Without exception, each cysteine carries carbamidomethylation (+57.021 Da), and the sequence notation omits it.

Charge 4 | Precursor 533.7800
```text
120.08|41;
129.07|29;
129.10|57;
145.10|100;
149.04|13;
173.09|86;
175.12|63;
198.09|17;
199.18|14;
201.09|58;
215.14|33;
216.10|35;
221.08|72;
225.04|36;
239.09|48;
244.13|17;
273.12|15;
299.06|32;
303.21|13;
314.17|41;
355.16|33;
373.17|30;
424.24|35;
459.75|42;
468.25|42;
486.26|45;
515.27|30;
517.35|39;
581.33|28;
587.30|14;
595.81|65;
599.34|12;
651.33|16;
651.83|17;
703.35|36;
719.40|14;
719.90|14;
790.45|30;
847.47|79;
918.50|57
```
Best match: TAAELLQSQGSQAGGSQ[Deamidated]TLKR
Certainty: 99%
Mass error: +1.9 ppm | Share of listed intensity explained: 76% | Bonds covered: 13 of 20 | Source protein: Septin-6 (SEPTIN6, Q14141) | Location: 401-421 | Observed mass: 2131.091 Da | Residues whose order the peaks leave open: T1-A2, S8-Q9, G10-Q12, G15-Q17, T18-L19
Identified fragments:
```text
120.08|41 none;
129.07|29 int(AG);
129.10|57 none;
145.10|100 a(2);
149.04|13 none;
173.09|86 b(2);
175.12|63 y(1);
198.09|17 int(QS-H2O);
199.18|14 none;
201.09|58 int(AE);
215.14|33 int(TL);
216.10|35 int(QS);
221.08|72 none;
225.04|36 none;
239.09|48 none;
244.13|17 b(3);
273.12|15 int(SQG);
299.06|32 none;
303.21|13 y(2);
314.17|41 int(AEL);
355.16|33 b(4)-H2O;
373.17|30 b(4);
424.24|35 y(8)++;
459.75|42 y(9)++;
468.25|42 b(5)-H2O;
486.26|45 b(5);
515.27|30 y(10)-NH3++;
517.35|39 y(4);
581.33|28 b(6)-H2O;
587.30|14 none;
595.81|65 y(12)++;
599.34|12 b(6);
651.33|16 y(13)-NH3++;
651.83|17 y(13)-NH3++ isotope;
703.35|36 y(14)++;
719.40|14 none;
719.90|14 none;
790.45|30 y(7);
847.47|79 y(8);
918.50|57 y(9)
```

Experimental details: Sample species: Homo sapiens. Protease: trypsin. Method used for fragmentation: HCD.